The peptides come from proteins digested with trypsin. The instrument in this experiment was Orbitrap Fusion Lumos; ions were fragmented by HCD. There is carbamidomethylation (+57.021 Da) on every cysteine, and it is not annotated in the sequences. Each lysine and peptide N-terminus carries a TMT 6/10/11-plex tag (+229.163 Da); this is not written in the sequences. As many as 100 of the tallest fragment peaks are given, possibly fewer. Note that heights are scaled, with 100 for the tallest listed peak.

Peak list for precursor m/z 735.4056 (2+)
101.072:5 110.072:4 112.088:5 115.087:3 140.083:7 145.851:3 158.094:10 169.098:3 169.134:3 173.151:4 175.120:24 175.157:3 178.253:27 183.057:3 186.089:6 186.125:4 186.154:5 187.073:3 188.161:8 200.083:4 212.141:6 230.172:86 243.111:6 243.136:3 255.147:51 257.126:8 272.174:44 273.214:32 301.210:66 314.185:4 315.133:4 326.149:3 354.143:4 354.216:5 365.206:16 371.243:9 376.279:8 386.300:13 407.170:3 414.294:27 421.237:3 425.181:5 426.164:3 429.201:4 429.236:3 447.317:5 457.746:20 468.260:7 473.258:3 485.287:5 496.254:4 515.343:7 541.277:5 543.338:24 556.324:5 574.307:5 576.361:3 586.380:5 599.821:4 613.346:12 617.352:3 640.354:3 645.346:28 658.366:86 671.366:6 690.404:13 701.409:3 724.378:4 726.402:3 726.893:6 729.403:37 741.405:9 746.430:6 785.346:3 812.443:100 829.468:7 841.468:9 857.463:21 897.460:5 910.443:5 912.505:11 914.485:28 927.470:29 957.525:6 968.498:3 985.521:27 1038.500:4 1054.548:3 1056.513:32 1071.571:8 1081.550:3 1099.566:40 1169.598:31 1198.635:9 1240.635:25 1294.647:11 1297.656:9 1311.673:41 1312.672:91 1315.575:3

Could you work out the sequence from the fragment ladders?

The uncharged mass of the precursor at m/z 735.4056 (2+) is 1468.797 Da.

For the y series, read from the C-terminus and start from water plus a proton (19.018):
y1 175.120: +156.102 = R
y2 272.174: +97.054 = P
y3 371.243: +99.069 = V
y4 485.287: +114.044 = N
y5 556.324: +71.037 = A
y6 613.346: +57.022 = G
y7 741.405: +128.059 = Q
y8 812.443: +71.038 = A
y9 927.470: +115.027 = D
y10 1056.513: +129.043 = E
y11 1169.598: +113.085 = L/I
From the final y ion to the whole peptide (MH+): 300.21 = A with the terminal +229.16

b series read N-terminus first; origin at a proton (1.007):
b1 301.210: +300.203 = A with the terminal +229.16
b2 414.294: +113.084 = L/I
b3 543.338: +129.044 = E
b4 658.366: +115.028 = D
b5 729.403: +71.037 = A
b6 857.463: +128.060 = Q
b7 914.485: +57.022 = G
b8 985.521: +71.036 = A
b9 1099.566: +114.045 = N
b10 1198.635: +99.069 = V
(MH+ - H2O) less the final b ion: 253.16 = a mass that would fit P + R

The sequence assigned to this spectrum is AIEDAQGANVPR, and its computed mass is 1468.784 Da. These steps cannot tell L from I.

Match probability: 99%
Labelled peaks: 175.120 y1; 272.174 y2; 371.243 y3; 485.287 y4; 556.324 y5; 613.346 y6; 741.405 y7; 812.443 y8; 927.470 y9; 1056.513 y10; 1169.598 y11; 301.210 b1; 414.294 b2; 543.338 b3; 658.366 b4; 729.403 b5; 857.463 b6; 914.485 b7; 985.521 b8; 1099.566 b9; 1198.635 b10; 158.094 y1-NH3; 255.147 y2-NH3; 354.216 y3-NH3; 468.260 y4-NH3; 724.378 y7-NH3; 910.443 y9-NH3; 1038.500 y10-H2O; 640.354 b4-H2O; 897.460 b7-NH3; 968.498 b8-NH3; 1081.550 b9-H2O; 273.214 a1; 386.300 a2; 515.343 a3; 701.409 a5; 829.468 a6; 957.525 a8; 1071.571 a9; 726.402 p-H2O++; 726.893 p-NH3++; 186.089 internal-QG; 187.073 internal-DA; 243.111 internal-GAN; 243.136 internal-IE; 257.126 internal-AQG; 315.133 internal-DAQ; 429.201 internal-IEDA; 101.072 imm Q; 112.088 imm R-NH3; 230.172 whole tag